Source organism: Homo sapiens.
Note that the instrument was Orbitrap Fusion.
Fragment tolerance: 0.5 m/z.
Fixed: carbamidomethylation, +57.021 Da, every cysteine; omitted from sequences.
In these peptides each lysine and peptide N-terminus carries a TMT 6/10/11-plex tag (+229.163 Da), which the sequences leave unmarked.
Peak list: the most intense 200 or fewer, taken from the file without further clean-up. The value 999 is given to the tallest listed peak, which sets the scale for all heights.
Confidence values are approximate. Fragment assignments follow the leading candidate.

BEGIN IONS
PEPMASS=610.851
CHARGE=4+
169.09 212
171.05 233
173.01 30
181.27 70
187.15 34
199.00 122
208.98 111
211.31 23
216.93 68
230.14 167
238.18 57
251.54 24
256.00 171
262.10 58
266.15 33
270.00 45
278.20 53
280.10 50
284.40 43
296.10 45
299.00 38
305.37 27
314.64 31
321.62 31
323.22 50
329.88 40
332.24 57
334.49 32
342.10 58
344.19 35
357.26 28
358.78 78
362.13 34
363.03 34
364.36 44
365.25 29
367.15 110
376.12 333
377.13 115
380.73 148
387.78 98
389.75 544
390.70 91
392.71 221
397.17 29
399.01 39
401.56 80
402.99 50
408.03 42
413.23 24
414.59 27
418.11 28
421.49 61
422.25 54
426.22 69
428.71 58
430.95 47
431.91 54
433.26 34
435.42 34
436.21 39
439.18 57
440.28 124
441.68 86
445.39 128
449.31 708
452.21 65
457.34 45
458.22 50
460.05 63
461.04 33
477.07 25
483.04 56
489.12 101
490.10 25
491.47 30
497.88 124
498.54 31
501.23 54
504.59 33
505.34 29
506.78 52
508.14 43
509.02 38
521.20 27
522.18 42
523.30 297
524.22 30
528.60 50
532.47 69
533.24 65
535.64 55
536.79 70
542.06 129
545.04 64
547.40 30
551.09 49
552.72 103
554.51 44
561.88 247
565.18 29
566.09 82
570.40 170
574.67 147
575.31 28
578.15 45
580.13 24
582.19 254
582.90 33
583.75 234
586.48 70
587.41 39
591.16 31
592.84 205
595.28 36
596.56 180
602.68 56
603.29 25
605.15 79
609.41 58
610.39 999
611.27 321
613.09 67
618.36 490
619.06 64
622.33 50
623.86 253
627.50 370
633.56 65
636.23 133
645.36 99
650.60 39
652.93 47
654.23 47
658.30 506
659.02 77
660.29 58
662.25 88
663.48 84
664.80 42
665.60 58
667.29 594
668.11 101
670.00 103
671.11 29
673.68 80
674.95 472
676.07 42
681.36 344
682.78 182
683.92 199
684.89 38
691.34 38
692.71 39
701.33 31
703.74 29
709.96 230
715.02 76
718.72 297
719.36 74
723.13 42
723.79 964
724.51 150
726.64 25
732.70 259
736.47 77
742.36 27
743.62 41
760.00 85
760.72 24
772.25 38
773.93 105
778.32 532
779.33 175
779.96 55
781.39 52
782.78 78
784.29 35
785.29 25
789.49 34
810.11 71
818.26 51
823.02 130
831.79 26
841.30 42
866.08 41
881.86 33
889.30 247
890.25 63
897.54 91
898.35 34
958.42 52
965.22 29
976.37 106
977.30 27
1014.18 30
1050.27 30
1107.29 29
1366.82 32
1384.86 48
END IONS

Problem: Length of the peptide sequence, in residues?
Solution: Its length is 16 residues.

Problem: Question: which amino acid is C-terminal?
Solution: K (lysine).

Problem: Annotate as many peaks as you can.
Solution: y1 +K at 376.12; y2 +F at 523.30; y4 +AS at 681.36; y5 +P at 778.32; y5++ at 389.75; y6++ +T at 440.28; y7 +P at 976.37; y11++ at 674.95; y12++ +P at 723.79; b3++ +KQS(ph) at 441.68; b6++ +LPA at 582.19; b3-H3PO4++ at 392.71; b4-H3PO4 at 897.54; b4-H3PO4++ at 449.31; b5-H3PO4++ at 497.88; b7-H3PO4++ at 583.75; b8-H3PO4++ at 627.50; b8-H2O++ at 667.29; b9-H3PO4 at 1366.82; b9-H3PO4++ at 683.92; b11-H2O++ at 823.02; b10-H3PO4++ or b9++ at 732.70; y1 13C at 377.13; y2 13C at 524.22; y5 13C at 779.33; b4-H3PO4 13C at 898.35; y7 13C at 977.30

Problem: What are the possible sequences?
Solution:
1. KQS(ph)LPATSIPTPASFK 0.99

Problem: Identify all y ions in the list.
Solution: y1, y2, y4, y5, y6, y7, y11 and y12.

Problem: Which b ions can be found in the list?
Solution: b3 and b6.

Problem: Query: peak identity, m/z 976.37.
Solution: The ion observed at m/z 976.37 is y7. It represents the last 7 residues (PTPASFK), charge 1+.

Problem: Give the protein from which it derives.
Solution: E3 SUMO-protein ligase RanBP2 (RANBP2, P49792), residues 1507 to 1522.